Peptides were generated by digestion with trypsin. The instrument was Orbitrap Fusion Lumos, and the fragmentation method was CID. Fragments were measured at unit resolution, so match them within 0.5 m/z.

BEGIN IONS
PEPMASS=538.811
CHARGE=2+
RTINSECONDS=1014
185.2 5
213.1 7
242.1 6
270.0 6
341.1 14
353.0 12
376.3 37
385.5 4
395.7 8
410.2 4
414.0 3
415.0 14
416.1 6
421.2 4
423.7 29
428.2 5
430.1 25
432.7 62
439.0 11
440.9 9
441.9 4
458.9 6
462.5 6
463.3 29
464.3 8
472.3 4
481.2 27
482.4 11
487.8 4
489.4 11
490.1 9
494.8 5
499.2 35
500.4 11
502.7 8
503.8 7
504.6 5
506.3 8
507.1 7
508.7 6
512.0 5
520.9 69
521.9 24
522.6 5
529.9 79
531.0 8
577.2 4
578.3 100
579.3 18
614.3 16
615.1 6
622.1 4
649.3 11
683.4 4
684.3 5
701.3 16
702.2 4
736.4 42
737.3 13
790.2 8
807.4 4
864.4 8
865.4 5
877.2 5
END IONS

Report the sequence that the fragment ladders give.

In neutral form, the 2+ precursor at m/z 538.811 has a mass of 1075.607 Da.

Series: y; read from: C-terminus; start: water plus a proton (19.018):
y1 376.3: +357.3 = K(+229.16)
y2 463.3: +87.0 = S
y3 578.3: +115.0 = D
y4 649.3: +71.0 = A
y5 736.4: +87.1 = S
y6 864.4: +128.0 = Q
From the final y ion to the full peptide (MH+): 212.2 = tentatively D + P, or L/I + V, order unknown

b series read N-terminus first; origin at a proton (1.007):
b2 213.1: +212.1 = tentatively D + P, or L/I + V, order unknown
b3 341.1: +128.0 = Q
b4 428.2: +87.1 = S
b5 499.2: +71.0 = A
b6 614.3: +115.1 = D
b7 701.3: +87.0 = S
Delta (MH+ - H2O - last b): 357.3 = K(+229.16)

From these steps alone: [212.1]QSADSK[TMT6plex].

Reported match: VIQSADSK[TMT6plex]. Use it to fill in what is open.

212.1 Da is VI, whose residues add up to 212.152.
The peptide's calculated mass is 1075.608 Da.

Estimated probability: 99%
Fragment matches: {"376.3": "y1", "463.3": "y2", "578.3": "y3", "649.3": "y4", "736.4": "y5", "864.4": "y6", "432.7": "y6++", "489.4": "y7++", "213.1": "b2", "341.1": "b3", "428.2": "b4", "499.2": "b5", "614.3": "b6", "701.3": "b7", "423.7": "y6-H2O++", "410.2": "b4-H2O", "481.2": "b5-H2O", "684.3": "b7-NH3", "185.2": "a2", "529.9": "p-H2O++", "464.3": "y2 isotope", "482.4": "b5-H2O isotope", "500.4": "b5 isotope", "579.3": "y3 isotope", "615.1": "b6 isotope", "702.2": "b7 isotope", "737.3": "y5 isotope", "865.4": "y6 isotope"}